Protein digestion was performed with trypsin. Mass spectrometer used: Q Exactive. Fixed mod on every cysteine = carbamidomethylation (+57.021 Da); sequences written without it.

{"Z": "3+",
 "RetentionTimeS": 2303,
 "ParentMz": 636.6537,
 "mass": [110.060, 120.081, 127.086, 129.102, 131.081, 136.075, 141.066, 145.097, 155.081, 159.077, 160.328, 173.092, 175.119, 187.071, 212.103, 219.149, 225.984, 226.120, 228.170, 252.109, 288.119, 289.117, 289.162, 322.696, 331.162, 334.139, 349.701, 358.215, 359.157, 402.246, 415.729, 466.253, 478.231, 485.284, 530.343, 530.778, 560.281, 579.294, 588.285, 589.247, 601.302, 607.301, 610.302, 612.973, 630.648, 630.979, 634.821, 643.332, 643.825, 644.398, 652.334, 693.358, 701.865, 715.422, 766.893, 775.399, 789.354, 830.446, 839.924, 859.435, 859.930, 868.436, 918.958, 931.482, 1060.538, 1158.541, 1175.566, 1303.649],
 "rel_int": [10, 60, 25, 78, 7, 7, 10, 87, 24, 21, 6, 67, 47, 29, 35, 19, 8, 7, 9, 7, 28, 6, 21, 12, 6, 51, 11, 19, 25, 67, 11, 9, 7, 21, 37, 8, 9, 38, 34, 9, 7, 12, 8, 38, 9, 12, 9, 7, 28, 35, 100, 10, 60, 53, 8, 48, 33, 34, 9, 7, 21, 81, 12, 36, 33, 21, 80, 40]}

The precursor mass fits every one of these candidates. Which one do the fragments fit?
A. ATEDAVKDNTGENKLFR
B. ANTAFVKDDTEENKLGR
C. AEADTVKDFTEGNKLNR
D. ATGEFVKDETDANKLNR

Candidate D, ATGEFVKDETDANKLNR. b and y ions matched to peaks: 4 for A, 2 for B, 10 for C and 23 for D.

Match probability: 99%
Peaks accounted for:
120.081	immonium F
131.081	internal TG-CO
141.066	internal TG-H2O
145.097	a2
155.081	b2-H2O
159.077	internal TG
173.092	b2
175.119	y1
187.071	internal GE
212.103	b3-H2O
228.170	internal VK
288.119	internal TGE
289.162	y2
322.696	y5²⁺
331.162	a4
334.139	internal GEF
349.701	y6-NH3²⁺
358.215	y6²⁺
359.157	b4
402.246	y3
415.729	y7²⁺
466.253	y8²⁺
530.343	y4
530.778	y9²⁺
560.281	y14³⁺
579.294	y15³⁺
588.285	y10²⁺
612.973	y16³⁺
630.648	precursor-H2O³⁺
630.979	precursor-NH3³⁺
643.332	y11-H2O²⁺
643.825	y11-NH3²⁺
652.334	y11²⁺
693.358	y12-NH3²⁺
701.865	y12²⁺
715.422	y6
766.893	y13-NH3²⁺
775.399	y13²⁺
830.446	y7
839.924	y14²⁺
859.435	y15-H2O²⁺
859.930	y15-NH3²⁺
868.436	y15²⁺
918.958	y16²⁺
1060.538	y9
1158.541	y10-NH3
1175.566	y10
1303.649	y11